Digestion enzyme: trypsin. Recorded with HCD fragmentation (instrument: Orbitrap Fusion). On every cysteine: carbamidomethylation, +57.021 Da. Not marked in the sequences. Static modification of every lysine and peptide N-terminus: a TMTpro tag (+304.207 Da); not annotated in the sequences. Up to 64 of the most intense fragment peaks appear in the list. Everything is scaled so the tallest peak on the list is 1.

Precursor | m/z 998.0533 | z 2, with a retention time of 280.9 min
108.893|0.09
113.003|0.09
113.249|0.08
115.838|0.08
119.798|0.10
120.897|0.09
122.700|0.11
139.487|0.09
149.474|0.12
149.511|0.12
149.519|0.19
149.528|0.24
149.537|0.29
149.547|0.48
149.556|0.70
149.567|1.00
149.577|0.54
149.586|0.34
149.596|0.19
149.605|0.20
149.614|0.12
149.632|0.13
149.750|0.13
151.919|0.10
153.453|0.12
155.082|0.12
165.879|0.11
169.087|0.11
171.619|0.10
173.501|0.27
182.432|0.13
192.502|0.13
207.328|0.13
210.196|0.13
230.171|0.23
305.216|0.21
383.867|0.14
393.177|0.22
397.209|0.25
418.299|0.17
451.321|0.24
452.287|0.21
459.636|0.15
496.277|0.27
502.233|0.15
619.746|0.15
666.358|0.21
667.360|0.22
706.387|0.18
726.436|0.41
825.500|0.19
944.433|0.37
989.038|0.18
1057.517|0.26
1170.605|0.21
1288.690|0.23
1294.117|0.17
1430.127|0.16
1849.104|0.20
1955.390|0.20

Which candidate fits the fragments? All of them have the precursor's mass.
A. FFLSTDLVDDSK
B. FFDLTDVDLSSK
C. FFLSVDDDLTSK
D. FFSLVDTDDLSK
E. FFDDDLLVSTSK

Best fit: E
Matched b and y ions stand at 2 for A, 2 for B, 2 for C, 2 for D and 7 for E.

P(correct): 0.99
Labelled peaks: intact tag (305.216); y1 (451.321); b1 (452.287); y4 (726.436); y5 (825.500); b5 (944.433); parent-H2O 2+ (989.038); b6 (1057.517); b7 (1170.605)